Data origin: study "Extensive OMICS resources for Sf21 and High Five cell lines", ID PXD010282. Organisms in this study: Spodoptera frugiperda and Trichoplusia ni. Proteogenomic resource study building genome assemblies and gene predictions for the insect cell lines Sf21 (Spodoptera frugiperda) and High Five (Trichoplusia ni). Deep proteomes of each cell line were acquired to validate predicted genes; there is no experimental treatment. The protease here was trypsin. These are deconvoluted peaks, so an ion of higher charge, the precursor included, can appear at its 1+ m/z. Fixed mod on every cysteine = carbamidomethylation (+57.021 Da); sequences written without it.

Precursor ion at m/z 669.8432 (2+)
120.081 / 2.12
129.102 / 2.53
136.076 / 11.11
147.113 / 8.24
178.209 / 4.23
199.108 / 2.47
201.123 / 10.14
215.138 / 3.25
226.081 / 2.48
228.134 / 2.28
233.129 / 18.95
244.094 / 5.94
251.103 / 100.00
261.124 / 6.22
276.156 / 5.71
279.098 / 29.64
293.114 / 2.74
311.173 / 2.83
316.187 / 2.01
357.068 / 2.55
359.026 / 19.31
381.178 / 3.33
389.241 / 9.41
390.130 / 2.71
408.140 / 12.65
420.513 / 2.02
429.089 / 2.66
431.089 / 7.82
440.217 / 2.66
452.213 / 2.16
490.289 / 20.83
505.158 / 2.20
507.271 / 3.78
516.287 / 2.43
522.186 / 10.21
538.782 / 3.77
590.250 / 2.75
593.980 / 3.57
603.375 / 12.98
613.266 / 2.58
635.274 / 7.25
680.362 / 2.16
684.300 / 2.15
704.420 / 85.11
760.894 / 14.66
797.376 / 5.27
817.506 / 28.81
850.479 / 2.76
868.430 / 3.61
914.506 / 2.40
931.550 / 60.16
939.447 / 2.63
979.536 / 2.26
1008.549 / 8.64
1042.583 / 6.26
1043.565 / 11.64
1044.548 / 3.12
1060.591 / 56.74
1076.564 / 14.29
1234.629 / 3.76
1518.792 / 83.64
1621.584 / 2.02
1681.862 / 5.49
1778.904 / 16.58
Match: DYENITLTLEK - confident, 99%
Modifications: none
Precursor mass error: +0.3 ppm
Intensity explained: 64%
Protein match: Centromere-associated protein E-like isoform X1 (LOC113505257, A0A7E5WSC0)
Taxon: Trichoplusia ni
Residues the ladder does not order: D1-Y2
Ion assignments: 147.113 -> y1 | 276.156 -> y2 | 389.241 -> y3 | 490.289 -> y4 | 603.375 -> y5 | 704.420 -> y6 | 817.506 -> y7 | 931.550 -> y8 | 1060.591 -> y9 | 279.098 -> b2 | 408.140 -> b3 | 522.186 -> b4 | 635.274 -> b5 | 129.102 -> y1-18 | 1042.583 -> y9-18 | 1043.565 -> y9-17 | 390.130 -> b3-18 | 505.158 -> b4-17 | 251.103 -> a2 | 215.138 -> IT internal | 226.081 -> EN-18 internal | 228.134 -> NI internal | 244.094 -> EN internal | 293.114 -> YE internal | 316.187 -> TLT internal | 136.076 -> immonium Y